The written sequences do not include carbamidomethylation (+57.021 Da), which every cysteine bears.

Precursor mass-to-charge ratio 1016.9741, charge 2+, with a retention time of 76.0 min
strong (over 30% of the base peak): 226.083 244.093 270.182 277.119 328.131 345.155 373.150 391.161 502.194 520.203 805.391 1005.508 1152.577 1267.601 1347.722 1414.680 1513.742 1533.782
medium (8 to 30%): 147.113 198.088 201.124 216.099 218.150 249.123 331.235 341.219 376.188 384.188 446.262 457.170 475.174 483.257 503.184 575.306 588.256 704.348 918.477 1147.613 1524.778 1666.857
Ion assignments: {"147.113": "y1", "218.150": "y2", "331.235": "y3", "446.262": "y4", "575.306": "y5", "704.348": "y6", "805.391": "y7", "918.477": "y8", "1005.508": "y9", "1152.577": "y10", "1267.601": "y11", "1414.680": "y12", "1513.742": "y13", "244.093": "b2", "391.161": "b3", "520.203": "b4", "201.124": "y2-NH3", "226.083": "b2-H2O", "373.150": "b3-H2O", "502.194": "b4-H2O", "216.099": "a2", "249.123": "internal FE-CO", "277.119": "internal FE", "376.188": "internal FEV"}
Candidates, best first:
#1 ENFEVFDFSLTEEDIAK, 99%
Modifications: none
Monoisotopic mass: 2031.9313 Da
Mass error: +1.1 ppm
Intensity explained: 68%
Bonds covered: 15 of 16

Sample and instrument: Protein cleavage by trypsin. Fragmentation: HCD.